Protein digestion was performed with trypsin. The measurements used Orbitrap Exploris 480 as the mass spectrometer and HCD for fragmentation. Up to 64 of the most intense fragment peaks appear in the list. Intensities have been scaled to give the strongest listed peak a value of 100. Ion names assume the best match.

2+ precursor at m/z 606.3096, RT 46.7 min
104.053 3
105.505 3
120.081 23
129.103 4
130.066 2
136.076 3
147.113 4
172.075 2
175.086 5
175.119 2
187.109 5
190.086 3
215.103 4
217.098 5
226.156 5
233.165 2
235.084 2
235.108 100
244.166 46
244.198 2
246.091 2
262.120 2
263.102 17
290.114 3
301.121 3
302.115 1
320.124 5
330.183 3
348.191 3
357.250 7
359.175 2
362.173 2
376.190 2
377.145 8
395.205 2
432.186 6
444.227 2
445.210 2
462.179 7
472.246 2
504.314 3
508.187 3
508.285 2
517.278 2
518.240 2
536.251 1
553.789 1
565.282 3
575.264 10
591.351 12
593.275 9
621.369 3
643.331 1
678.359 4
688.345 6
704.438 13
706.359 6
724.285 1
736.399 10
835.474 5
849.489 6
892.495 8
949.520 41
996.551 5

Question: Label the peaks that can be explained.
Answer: 104.053 (imm M); 120.081 (imm F); 129.103 (y1-H2O); 147.113 (y1); 226.156 (y2-H2O); 235.108 (a2); 244.166 (y2); 246.091 (GGM internal); 262.120 (FGG internal); 263.102 (b2); 302.115 (b3-H2O); 320.124 (b3); 330.183 (LSF-H2O internal); 348.191 (LSF internal); 357.250 (y3); 359.175 (GGML internal); 377.145 (b4); 504.314 (y4); 508.187 (b5); 591.351 (y5); 704.438 (y6); 835.474 (y7); 892.495 (y8); 949.520 (y9)

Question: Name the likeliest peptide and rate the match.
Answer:
#1 DFGGMLSFIPK	high
Probable co-eluting peptide: DVFIDLLGYR [z=2] - 175.119 (y1); 215.103 (b2); 362.173 (b3); 395.205 (y3); 508.285 (y4); 621.369 (y5); 736.399 (y6); 849.489 (y7); 996.551 (y8)